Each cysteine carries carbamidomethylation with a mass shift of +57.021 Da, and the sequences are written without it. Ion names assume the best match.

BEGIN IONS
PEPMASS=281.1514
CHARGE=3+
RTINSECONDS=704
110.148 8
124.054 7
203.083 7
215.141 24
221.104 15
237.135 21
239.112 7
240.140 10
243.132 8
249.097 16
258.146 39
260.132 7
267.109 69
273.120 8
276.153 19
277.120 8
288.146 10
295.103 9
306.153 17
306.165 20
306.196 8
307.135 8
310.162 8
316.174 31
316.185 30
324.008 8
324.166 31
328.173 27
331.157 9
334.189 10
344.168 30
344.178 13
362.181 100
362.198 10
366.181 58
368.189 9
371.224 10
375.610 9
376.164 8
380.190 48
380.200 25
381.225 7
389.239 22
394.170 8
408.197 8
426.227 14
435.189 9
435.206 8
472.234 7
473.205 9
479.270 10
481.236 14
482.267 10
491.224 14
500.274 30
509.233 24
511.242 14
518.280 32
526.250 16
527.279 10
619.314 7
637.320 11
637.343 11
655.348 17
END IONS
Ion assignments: 276.153 (y2), 389.239 (y3), 518.280 (y4), 328.173 (y5++), 324.166 (b3), 258.146 (y2-H2O), 371.224 (y3-H2O), 500.274 (y4-H2O), 306.153 (b3-H2O), 362.181 (internal HEL-H2O), 380.190 (internal HEL), 509.233 (internal HELE)
What it could be: {"SVHELEK": "confident"}
Modified residues: none | Intensity explained: 35% | Backbone bonds with an ion: 4 of 6 | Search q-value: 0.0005 | Protein: Myosin-9 (MYH9, P35579) | Residues: 1519-1525 | Taxon: Homo sapiens | Precursor neutral mass: 840.432 Da | Residues whose order the peaks leave open: S1-V2, E6-K7

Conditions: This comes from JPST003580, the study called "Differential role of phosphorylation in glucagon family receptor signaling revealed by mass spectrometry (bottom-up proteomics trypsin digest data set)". The sample comes from Homo sapiens. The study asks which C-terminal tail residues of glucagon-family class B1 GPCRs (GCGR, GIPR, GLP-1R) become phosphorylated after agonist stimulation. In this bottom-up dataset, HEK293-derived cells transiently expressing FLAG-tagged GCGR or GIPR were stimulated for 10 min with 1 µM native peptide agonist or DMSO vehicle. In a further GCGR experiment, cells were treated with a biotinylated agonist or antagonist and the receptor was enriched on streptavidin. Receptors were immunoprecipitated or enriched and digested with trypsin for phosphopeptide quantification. Sample conditions: strain: FreeStyle 293-F; material: cells; treatment: vehicle (DMSO); time: 10 min. The digest was prepared with trypsin.